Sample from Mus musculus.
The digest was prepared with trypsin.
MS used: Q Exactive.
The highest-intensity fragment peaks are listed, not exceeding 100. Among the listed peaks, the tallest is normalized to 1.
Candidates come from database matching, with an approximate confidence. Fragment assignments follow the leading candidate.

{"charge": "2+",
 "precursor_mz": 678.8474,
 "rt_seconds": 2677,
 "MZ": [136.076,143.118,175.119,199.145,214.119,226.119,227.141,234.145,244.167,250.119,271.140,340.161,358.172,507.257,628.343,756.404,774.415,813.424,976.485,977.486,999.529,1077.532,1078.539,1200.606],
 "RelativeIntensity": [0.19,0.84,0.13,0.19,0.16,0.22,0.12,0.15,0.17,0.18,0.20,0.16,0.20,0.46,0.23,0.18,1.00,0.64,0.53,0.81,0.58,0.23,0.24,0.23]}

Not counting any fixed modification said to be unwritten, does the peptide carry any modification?
Yes. Modification list: carbamidomethylation on the N-terminus.

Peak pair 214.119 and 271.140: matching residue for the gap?
Gap of 57.021 observed, consistent with residue mass 57.021 for glycine (G).

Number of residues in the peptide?
13 residues in total.

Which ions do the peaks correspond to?
214.119	b2
226.119	int PQ
234.145	y2
271.140	b3
340.161	b4-H2O
358.172	b4
507.257	y4
756.404	y7-H2O
774.415	y7
999.529	y9
1200.606	y12

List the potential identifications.
[+57.0215]-VGGSPQPAVSWSK (prob. 85%)

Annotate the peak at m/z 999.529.
Peak at m/z 999.529, assigned y9: the last 9 residues (PQPAVSWSK), charge 1+.